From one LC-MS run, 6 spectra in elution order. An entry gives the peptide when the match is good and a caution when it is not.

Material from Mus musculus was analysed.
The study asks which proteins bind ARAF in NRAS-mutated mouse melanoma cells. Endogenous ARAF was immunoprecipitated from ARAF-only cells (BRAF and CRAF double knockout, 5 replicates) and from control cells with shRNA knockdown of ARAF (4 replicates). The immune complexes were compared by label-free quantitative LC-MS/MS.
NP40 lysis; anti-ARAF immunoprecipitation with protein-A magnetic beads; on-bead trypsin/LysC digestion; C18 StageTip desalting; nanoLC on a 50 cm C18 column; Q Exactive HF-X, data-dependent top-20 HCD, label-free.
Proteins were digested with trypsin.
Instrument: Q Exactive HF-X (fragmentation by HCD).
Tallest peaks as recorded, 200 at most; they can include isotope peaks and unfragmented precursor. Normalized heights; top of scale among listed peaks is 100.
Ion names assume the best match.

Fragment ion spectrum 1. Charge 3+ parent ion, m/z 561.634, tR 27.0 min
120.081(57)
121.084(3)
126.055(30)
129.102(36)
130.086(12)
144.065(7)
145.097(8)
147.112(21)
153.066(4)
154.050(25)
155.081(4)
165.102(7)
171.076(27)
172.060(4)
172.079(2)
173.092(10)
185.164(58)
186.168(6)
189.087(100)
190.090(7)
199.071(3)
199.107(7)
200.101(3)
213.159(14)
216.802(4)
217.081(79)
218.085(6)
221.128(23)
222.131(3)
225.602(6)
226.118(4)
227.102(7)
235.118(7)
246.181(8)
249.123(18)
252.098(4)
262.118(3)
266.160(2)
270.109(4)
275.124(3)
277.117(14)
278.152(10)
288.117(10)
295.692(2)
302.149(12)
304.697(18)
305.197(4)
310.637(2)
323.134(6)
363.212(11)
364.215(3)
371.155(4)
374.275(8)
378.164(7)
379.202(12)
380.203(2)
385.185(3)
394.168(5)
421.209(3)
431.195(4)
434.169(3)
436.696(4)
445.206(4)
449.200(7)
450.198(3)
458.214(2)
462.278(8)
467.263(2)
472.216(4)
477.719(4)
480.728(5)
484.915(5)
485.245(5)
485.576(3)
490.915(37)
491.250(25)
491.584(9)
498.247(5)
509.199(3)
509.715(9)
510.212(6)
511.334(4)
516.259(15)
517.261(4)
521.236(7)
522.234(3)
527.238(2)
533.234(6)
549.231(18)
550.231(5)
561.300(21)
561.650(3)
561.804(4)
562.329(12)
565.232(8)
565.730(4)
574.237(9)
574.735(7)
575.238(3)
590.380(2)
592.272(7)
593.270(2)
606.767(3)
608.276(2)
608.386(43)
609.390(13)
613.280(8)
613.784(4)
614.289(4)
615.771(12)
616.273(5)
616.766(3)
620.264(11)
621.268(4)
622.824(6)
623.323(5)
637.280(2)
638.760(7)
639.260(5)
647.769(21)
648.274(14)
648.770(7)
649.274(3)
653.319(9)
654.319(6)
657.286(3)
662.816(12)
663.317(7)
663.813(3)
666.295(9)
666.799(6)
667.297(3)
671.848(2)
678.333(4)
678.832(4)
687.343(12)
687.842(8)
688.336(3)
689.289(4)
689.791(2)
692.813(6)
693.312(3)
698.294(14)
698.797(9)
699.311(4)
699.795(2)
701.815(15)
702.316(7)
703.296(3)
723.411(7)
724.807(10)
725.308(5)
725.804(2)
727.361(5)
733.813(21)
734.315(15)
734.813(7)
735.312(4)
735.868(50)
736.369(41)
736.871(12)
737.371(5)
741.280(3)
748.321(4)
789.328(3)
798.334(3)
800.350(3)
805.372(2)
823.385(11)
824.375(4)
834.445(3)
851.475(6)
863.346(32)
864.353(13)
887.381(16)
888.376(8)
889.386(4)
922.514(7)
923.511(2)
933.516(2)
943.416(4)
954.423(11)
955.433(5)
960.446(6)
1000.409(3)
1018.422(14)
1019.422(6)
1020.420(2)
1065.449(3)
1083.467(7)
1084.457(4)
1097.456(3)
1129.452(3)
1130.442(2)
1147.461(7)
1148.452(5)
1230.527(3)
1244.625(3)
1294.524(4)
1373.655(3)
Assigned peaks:
147.112 → y1 +K
246.181 → y2 +V
374.275 → y3 +K
511.334 → y4 +H
608.386 → y5 +P
304.697 → y5^2
723.411 → y6 +D
851.475 → y7 +Q
922.514 → y8 +A
1244.625 → y12
622.824 → y12^2
687.343 → y13^2 +E
735.868 → y14^2 +P
490.915 → y14^3
213.159 → b2 +VI
129.102 → y1-18
130.086 → y1-17
834.445 → y7-17
678.333 → y13-18^2
727.361 → y14-17^2
185.164 → a2
226.118 → GPA internal
252.098 → N(-nh3)GP internal
323.134 → N(-nh3)GPA internal
363.212 → PHK internal
462.278 → PHKV internal
549.231 → PEN(-nh3)GPA internal
186.168 → a2 M+1
305.197 → y5^2 M+1
364.215 → PHK internal M+1
491.250 → y14^3 M+1
491.584 → y14^3 M+2
550.231 → PEN(-nh3)GPA internal M+1
609.390 → y5 M+1
623.323 → y12^2 M+1
678.832 → y13-18^2 M+1
687.842 → y13^2 M+1
736.369 → y14^2 M+1
736.871 → y14^2 M+2
737.371 → y14^2 M+3
923.511 → y8 M+1
Sequence: VIPEN(-nh3)GPAAQDPHKVK
Confidence: 0.70

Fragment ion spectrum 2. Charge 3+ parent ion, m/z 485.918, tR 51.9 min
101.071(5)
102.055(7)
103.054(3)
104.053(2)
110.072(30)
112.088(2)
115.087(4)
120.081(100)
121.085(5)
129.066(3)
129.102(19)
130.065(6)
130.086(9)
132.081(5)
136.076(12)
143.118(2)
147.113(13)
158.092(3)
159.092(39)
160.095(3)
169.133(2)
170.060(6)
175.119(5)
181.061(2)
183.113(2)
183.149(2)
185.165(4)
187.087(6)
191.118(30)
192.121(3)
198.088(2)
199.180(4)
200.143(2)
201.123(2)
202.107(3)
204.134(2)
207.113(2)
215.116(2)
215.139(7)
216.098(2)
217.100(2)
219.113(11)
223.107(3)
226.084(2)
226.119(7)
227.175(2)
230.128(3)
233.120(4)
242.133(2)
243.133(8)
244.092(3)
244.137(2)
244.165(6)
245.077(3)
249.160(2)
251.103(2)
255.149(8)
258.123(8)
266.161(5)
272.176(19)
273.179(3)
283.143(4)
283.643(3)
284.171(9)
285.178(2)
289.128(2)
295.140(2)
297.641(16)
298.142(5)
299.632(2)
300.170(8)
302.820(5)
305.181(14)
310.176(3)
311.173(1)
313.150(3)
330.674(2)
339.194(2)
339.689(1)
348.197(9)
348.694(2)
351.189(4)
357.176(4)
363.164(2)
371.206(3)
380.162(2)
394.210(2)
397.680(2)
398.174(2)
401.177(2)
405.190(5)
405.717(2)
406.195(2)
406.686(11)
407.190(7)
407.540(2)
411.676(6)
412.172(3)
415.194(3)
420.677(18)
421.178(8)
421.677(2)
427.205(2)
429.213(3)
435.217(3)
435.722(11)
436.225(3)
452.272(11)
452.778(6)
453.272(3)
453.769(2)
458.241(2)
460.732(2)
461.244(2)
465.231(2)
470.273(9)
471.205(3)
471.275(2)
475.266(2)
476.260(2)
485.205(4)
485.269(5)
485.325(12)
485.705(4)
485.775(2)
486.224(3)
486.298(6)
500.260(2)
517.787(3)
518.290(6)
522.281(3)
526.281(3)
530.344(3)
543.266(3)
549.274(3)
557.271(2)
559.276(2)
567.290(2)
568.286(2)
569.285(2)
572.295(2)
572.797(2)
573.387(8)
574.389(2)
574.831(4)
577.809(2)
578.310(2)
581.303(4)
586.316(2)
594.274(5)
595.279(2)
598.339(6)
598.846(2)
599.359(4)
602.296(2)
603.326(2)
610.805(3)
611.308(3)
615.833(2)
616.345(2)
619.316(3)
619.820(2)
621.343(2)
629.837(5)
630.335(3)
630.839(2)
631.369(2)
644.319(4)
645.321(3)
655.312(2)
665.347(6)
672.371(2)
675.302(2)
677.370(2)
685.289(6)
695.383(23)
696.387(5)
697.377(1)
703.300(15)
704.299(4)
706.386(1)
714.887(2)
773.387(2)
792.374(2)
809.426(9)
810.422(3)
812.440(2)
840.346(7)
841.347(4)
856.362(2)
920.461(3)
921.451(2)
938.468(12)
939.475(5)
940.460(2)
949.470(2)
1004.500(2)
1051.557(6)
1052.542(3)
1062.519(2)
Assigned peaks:
147.113 → y1 +K
284.171 → y2 +H
470.273 → y4 +SV
695.383 → y6 +PQ
348.197 → y6^2
809.426 → y7 +N
938.468 → y8 +E
1051.557 → y9 +L
526.281 → y9^2
351.189 → y9^3
619.316 → y10^2 +W
219.113 → b2 +FA
405.190 → b3 +W
655.312 → b11^2
129.102 → y1-18
130.086 → y1-17
266.161 → y2-18
581.303 → y5-17
677.370 → y6-18
339.194 → y6-18^2
920.461 → y8-18
921.451 → y8-17
460.732 → y8-18^2
610.805 → y10-17^2
500.260 → b4-18
191.118 → a2
198.088 → QS-18 internal
215.139 → LE-28 internal
216.098 → QS internal
226.084 → EN-18 internal
226.119 → PQ internal
230.128 → AW-28 internal
243.133 → LE internal
244.092 → EN internal
258.123 → AW internal
272.176 → WL-28 internal
295.140 → PQS-18 internal
300.170 → WL internal
313.150 → PQS internal
357.176 → LEN internal
371.206 → AWL internal
429.213 → WLE internal
549.274 → PQSVH internal
101.071 → imm(Q)
102.055 → imm(E)
110.072 → imm(H)
120.081 → imm(F)
159.092 → imm(W)
121.085 → imm(F) M+1
160.095 → imm(W) M+1
192.121 → a2 M+1
244.137 → LE internal M+1
273.179 → WL-28 internal M+1
406.195 → b3 M+1
471.275 → y4 M+1
611.308 → y10-17^2 M+1
619.820 → y10^2 M+1
696.387 → y6 M+1
810.422 → y7 M+1
939.475 → y8 M+1
Sequence: FAWLENPQSVHK
Confidence: 0.99
Monoisotopic mass: 1454.7306 Da; Bonds covered: 8 of 11; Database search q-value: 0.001

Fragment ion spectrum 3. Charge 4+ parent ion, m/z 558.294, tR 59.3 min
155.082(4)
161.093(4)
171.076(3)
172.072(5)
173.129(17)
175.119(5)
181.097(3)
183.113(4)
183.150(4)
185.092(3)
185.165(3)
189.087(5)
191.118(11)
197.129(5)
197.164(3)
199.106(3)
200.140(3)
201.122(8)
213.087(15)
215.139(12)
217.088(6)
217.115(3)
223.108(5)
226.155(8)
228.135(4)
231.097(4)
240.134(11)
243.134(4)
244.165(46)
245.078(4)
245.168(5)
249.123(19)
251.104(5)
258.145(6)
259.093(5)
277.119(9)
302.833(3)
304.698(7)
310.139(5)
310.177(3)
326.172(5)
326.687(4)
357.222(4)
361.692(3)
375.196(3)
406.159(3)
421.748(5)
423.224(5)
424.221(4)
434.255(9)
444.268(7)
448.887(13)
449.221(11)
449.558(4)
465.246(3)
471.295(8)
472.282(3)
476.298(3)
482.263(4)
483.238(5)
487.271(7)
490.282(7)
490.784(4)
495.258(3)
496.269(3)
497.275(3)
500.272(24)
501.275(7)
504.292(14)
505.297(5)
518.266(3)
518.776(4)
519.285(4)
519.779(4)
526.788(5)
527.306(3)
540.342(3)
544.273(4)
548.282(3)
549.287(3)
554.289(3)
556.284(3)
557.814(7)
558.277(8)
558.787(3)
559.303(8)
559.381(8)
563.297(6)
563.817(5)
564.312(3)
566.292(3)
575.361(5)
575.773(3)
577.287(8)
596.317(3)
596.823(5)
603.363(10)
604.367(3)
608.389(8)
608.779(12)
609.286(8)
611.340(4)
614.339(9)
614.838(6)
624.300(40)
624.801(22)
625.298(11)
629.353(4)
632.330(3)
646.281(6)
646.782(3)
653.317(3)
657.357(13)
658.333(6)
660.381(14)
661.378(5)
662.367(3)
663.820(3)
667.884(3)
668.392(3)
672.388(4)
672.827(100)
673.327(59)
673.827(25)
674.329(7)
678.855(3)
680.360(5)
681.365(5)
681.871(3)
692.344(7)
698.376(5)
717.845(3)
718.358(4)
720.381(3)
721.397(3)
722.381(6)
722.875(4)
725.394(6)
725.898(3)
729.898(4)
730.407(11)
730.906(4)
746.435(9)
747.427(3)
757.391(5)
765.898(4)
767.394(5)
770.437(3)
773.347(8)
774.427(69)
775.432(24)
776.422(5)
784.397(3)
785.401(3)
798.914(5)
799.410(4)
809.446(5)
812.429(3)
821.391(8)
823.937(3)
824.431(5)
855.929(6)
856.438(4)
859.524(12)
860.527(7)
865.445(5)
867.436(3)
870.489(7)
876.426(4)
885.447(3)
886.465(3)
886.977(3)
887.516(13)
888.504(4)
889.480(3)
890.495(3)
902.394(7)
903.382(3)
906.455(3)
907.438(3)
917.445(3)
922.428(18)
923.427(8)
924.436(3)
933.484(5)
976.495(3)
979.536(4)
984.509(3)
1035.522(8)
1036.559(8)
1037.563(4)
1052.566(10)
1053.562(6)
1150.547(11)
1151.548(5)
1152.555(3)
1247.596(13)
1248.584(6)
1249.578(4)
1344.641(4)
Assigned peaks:
244.165 → y2 +PK
672.388 → y6
809.446 → y7 +H
490.282 → y9^2 +GL
563.817 → y10^2 +F
614.339 → y11^2 +T
678.855 → y12^2 +E
722.381 → y13^2 +S
765.898 → y14^2 +S
258.145 → b2 +KE
500.272 → b4 +EL
698.376 → b6 +PT
226.155 → y2-18
855.929 → y16-18^2
240.134 → b2-18
185.092 → b3-18^2
482.263 → b4-18
680.360 → b6-18
767.394 → b7-18
245.168 → y2 M+1
490.784 → y9^2 M+1
501.275 → b4 M+1
614.838 → y11^2 M+1
681.365 → b6-18 M+1
856.438 → y16-18^2 M+1
Sequence: KEELPTSSETFGLHIDTVPK isolated at M+2
Confidence: 0.90
Monoisotopic mass: 2227.1372 Da; Bonds covered: 11 of 19; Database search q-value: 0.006

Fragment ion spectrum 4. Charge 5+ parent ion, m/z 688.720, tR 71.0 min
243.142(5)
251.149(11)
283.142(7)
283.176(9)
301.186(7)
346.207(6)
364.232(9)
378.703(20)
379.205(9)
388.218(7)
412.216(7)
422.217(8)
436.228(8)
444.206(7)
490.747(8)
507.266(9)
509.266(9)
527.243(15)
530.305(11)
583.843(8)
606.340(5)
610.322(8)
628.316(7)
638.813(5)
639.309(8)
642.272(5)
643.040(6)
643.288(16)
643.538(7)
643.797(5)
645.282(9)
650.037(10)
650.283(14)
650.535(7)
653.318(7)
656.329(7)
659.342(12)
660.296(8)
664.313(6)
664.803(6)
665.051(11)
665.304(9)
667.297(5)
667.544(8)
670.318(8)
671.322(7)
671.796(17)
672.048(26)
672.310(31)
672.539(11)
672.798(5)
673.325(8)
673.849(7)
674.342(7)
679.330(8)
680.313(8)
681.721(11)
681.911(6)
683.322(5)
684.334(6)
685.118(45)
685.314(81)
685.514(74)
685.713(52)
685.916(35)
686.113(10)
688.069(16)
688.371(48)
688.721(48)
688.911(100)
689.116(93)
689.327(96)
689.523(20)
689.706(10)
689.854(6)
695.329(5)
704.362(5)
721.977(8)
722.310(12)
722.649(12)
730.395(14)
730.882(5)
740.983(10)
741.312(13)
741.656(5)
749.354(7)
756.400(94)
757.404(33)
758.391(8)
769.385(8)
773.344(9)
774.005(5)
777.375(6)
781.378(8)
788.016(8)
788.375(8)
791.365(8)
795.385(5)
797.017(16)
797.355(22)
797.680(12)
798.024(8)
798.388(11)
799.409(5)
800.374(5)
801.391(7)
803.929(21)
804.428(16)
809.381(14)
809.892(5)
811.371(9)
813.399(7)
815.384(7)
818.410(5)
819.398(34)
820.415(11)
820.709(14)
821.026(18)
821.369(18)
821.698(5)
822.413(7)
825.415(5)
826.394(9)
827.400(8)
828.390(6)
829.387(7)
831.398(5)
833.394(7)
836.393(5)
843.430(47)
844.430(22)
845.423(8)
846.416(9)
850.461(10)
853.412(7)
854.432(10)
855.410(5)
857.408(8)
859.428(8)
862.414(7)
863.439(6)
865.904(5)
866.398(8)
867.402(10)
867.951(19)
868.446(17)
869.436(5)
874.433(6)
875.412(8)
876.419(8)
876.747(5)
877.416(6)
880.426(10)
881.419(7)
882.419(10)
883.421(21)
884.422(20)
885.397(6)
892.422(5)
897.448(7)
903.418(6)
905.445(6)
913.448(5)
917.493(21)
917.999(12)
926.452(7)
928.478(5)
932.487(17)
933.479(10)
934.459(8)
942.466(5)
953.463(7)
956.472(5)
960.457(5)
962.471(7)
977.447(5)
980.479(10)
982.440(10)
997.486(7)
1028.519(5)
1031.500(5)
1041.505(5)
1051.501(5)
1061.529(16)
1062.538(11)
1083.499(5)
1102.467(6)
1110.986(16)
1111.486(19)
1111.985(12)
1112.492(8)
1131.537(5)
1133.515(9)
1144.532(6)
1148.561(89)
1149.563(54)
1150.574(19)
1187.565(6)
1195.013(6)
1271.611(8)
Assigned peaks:
530.305 → y4
659.342 → y5 +E
756.400 → y6 +P
378.703 → y6^2
843.430 → y7 +S
422.217 → y7^2
980.479 → y8 +H
490.747 → y8^2
610.322 → y11^2 +PAA
638.813 → y12^2 +G
809.381 → y15^2 +PED
1110.986 → b20^2
1195.013 → b22^2 +PA
866.398 → b24^3 +AH
825.415 → y7-18
826.394 → y7-17
962.471 → y8-18
800.374 → y15-18^2
857.408 → y16-17^2
913.448 → y17-18^2
1102.467 → b20-17^2
685.118 → p-18^5
685.314 → p-17^5
688.721 → p^5
379.205 → y6^2 M+1
639.309 → y12^2 M+1
685.514 → p-17^5 M+1
685.713 → p-17^5 M+2
685.916 → p-17^5 M+3
757.404 → y6 M+1
827.400 → y7-17 M+1
844.430 → y7 M+1
1111.486 → b20^2 M+1
1111.985 → b20^2 M+2
1112.492 → b20^2 M+3
Sequence: SSFDQMVSGTSFQRLIPEDGPAAHSPEQVQR, carrying a potassium ion in place of a proton (+37.956 Da) at an undetermined site
Confidence: 0.40

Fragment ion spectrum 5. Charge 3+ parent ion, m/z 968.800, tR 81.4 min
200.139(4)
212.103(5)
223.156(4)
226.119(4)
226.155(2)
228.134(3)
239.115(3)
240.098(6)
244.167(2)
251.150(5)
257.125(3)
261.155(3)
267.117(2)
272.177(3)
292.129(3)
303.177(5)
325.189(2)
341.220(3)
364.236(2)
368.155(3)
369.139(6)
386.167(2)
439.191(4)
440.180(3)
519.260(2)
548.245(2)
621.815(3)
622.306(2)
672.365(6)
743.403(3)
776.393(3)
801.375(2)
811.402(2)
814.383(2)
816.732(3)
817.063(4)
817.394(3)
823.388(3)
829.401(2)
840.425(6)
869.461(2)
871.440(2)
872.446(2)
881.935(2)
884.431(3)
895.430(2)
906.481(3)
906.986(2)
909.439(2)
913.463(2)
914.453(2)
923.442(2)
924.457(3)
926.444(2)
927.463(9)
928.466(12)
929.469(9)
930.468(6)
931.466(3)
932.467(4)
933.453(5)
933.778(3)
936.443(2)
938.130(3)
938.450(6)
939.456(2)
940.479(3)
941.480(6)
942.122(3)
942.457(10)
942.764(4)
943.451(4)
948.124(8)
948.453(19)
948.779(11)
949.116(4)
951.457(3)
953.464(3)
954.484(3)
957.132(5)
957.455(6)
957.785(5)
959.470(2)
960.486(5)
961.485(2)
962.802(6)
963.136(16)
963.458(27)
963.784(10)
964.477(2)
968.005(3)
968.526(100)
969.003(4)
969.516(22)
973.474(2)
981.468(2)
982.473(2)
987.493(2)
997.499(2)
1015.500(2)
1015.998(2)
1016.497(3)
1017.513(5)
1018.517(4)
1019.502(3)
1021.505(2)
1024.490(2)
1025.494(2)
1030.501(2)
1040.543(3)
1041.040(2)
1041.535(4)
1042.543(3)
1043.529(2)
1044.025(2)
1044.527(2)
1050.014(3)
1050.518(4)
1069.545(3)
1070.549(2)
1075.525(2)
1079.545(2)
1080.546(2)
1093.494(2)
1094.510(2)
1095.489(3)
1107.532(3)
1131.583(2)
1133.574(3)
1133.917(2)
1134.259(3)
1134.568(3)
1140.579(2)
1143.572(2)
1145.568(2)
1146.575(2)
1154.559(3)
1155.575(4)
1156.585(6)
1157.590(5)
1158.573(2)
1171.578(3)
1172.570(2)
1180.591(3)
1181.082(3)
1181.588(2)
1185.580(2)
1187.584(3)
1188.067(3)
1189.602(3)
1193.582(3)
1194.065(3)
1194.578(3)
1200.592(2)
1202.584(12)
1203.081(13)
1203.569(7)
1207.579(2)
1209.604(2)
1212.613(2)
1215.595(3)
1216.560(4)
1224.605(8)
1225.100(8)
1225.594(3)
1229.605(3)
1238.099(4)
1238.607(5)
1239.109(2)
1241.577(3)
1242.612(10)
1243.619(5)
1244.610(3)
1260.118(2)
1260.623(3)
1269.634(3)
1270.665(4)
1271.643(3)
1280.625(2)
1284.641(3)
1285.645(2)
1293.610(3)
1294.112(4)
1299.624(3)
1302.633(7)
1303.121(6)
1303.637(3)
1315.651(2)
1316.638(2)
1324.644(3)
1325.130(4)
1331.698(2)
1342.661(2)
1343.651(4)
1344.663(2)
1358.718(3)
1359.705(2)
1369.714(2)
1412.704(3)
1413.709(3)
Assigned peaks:
303.177 → y2 +QR
776.393 → y6
960.486 → y8 +PS
1017.513 → y9 +G
1145.568 → y10 +Q
1242.612 → y11 +P
621.815 → y11^2
1343.651 → y12 +T
1075.525 → y19^2
1224.605 → y22^2 +PSN
1260.118 → y23^2 +A
1324.644 → y24^2 +E
257.125 → b2 +QQ
386.167 → b3 +E
1215.595 → y22-18^2
1315.651 → y24-18^2
239.115 → b2-18
240.098 → b2-17
368.155 → b3-18
369.139 → b3-17
439.191 → b4-18
440.180 → b4-17
962.802 → p-18^3
963.136 → p-17^3
961.485 → y8 M+1
1018.517 → y9 M+1
1146.575 → y10 M+1
1225.100 → y22^2 M+1
1225.594 → y22^2 M+2
1243.619 → y11 M+1
1260.623 → y23^2 M+1
1344.663 → y12 M+1
Sequence: QQEAPSNLSVNELLTPQGPSPFTQQR + a calcium ion in place of two protons (+37.947 Da) (site open)
Confidence: 0.40

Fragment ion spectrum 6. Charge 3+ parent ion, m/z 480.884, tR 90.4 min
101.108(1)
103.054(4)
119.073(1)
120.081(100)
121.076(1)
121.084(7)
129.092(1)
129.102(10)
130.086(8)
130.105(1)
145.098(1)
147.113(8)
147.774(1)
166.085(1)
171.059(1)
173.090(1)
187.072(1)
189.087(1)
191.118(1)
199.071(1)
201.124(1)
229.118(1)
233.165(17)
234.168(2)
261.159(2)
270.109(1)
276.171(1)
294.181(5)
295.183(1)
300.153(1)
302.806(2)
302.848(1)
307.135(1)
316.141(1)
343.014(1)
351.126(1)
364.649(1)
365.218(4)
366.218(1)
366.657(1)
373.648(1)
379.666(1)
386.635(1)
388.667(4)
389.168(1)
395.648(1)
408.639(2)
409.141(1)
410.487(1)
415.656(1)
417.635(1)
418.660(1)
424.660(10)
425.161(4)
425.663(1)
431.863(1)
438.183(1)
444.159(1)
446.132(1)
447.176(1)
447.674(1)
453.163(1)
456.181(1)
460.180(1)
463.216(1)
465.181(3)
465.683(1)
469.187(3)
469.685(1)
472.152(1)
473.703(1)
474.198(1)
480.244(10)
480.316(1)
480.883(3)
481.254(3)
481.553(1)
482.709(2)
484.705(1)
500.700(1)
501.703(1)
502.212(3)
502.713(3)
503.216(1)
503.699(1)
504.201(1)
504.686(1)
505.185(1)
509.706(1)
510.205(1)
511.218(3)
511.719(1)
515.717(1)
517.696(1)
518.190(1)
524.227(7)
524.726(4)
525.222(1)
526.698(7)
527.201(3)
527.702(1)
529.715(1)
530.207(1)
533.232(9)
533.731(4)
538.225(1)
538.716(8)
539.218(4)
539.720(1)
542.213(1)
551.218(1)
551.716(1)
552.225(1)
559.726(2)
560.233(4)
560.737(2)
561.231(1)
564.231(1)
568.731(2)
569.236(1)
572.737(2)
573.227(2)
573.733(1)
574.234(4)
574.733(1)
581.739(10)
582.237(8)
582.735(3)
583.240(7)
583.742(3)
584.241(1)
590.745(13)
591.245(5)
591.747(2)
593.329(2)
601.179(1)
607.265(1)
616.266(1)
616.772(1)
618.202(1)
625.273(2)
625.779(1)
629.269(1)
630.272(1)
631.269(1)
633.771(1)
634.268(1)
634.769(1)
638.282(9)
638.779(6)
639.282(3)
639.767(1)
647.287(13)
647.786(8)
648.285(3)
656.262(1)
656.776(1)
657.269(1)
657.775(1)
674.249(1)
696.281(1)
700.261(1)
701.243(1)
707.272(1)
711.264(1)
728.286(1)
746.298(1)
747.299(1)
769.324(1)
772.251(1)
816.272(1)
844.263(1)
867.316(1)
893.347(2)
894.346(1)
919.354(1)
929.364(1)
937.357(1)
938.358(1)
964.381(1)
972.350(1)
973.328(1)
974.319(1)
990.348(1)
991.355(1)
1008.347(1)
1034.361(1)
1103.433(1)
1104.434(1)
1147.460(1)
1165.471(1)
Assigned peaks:
147.113 → y1 +K
294.181 → y2 +F
365.218 → y3 +A
518.190 → y4 +D(ca)
316.141 → y5^2 +L
746.298 → y6 +D
482.709 → y8^2 +AF
533.232 → y9^2 +T
590.745 → y10^2 +D
647.287 → y11^2 +L
431.863 → y11^3
261.159 → b2 +FL
1147.460 → b10
129.102 → y1-18
130.086 → y1-17
276.171 → y2-18
307.135 → y5-18^2
728.286 → y6-18
364.649 → y6-18^2
438.183 → y7-18^2
473.703 → y8-18^2
474.198 → y8-17^2
524.227 → y9-18^2
581.739 → y10-18^2
638.282 → y11-18^2
233.165 → a2
480.883 → p^3
145.098 → TA-28 internal
173.090 → TA internal
201.124 → LD-28 internal
229.118 → LD internal
101.108 → imm(K)
120.081 → imm(F)
121.084 → imm(F) M+1
130.105 → y1-18 M+1
234.168 → a2 M+1
295.183 → y2 M+1
366.218 → y3 M+1
524.726 → y9-18^2 M+1
533.731 → y9^2 M+1
582.237 → y10-18^2 M+1
582.735 → y10-18^2 M+2
591.245 → y10^2 M+1
591.747 → y10^2 M+2
638.779 → y11-18^2 M+1
639.282 → y11-18^2 M+2
647.786 → y11^2 M+1
648.285 → y11^2 M+2
747.299 → y6 M+1
Sequence: FLDTAFDLDAFK and a calcium ion in place of two protons (+37.947 Da), position not fixed by the fragments
Confidence: 0.90